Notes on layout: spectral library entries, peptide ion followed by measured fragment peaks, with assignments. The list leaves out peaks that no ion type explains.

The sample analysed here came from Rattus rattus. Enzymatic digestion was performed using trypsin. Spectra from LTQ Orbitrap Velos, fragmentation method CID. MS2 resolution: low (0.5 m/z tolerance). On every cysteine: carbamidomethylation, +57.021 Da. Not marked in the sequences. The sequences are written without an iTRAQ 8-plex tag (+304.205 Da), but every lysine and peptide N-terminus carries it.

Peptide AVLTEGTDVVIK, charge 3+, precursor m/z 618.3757
mz:376.37, I:69, id:b1
mz:451.36, I:763, id:y1
mz:452.34, I:95, id:y1 isotope
mz:475.33, I:143, id:b2
mz:476.36, I:62, id:b2 isotope
mz:489.05, I:99, id:b7(2+)
mz:537.36, I:162, id:b8-H2O(2+)
mz:546.44, I:463, id:b8(2+) or y2-H2O
mz:564.43, I:1000, id:y2
mz:565.43, I:145, id:y2 isotope
mz:586.78, I:153, id:b9-H2O(2+)
mz:588.41, I:164, id:b3
mz:645.52, I:864, id:b10(2+) or y3-H2O
mz:663.54, I:502, id:y3
mz:664.58, I:90, id:y3 isotope
mz:689.50, I:82, id:b4
mz:693.11, I:40, id:b11-H2O(2+)
mz:701.91, I:170, id:b11(2+)
mz:762.63, I:82, id:y4
mz:763.57, I:33, id:y4 isotope
mz:1091.67, I:274, id:b8
mz:1092.64, I:110, id:b8 isotope
mz:1190.75, I:88, id:b9
mz:1289.74, I:45, id:b10
Match confidence: 0.99